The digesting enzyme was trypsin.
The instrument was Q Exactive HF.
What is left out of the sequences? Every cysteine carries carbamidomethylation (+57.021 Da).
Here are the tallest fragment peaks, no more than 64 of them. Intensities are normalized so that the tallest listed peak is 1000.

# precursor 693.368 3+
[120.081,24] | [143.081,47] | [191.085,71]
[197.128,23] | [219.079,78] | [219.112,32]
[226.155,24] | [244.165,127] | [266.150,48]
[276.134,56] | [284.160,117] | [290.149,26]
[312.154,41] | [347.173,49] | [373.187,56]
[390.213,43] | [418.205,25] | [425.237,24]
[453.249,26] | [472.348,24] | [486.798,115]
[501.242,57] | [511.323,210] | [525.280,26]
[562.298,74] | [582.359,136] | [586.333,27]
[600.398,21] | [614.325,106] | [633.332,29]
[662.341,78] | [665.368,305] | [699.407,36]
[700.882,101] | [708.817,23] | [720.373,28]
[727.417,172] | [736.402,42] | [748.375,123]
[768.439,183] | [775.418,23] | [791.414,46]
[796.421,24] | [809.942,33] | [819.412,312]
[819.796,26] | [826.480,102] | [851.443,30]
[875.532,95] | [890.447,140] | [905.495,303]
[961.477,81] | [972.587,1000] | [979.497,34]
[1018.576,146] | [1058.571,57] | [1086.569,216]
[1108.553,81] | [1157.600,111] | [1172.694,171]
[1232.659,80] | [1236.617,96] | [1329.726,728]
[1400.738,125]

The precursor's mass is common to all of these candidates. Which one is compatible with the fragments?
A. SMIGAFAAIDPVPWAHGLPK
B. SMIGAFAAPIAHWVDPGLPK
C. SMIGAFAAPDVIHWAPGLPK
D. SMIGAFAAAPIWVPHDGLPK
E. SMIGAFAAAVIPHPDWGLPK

C, that is, SMIGAFAAPDVIHWAPGLPK. b and y ions matched in the spectrum: 9 for A, 9 for B, 14 for C, 8 for D and 7 for E.

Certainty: firm, 99%
Annotation: y(12) = 1329.726; y(12)^2 = 665.368; y(8) = 905.495; y(5) = 511.323; y(7) = 768.439; y(9) = 1018.576; y(6) = 582.359; y(2) = 244.165; internal PDVIHW = 748.375; y(13)^2 = 700.882; y(11) = 1232.659; b(2) = 219.079; internal PDVIH = 562.298; a(2) = 191.085; internal MIGA = 373.187; internal GAF = 276.134; internal GAFA = 347.173; y(14)^2 = 736.402; internal PDV = 312.154; y(15)^2 = 809.942; internal AFA = 290.149; y(8)^2 = 453.249; internal PDVI = 425.237; y(2)-H2O = 226.155; F immonium = 120.081
Apparently also in the isolation window: LTSLPFQQLLVK [z=2] - y(4) = 472.348; y(7) = 875.532; y(8) = 972.587; y(10) = 1172.694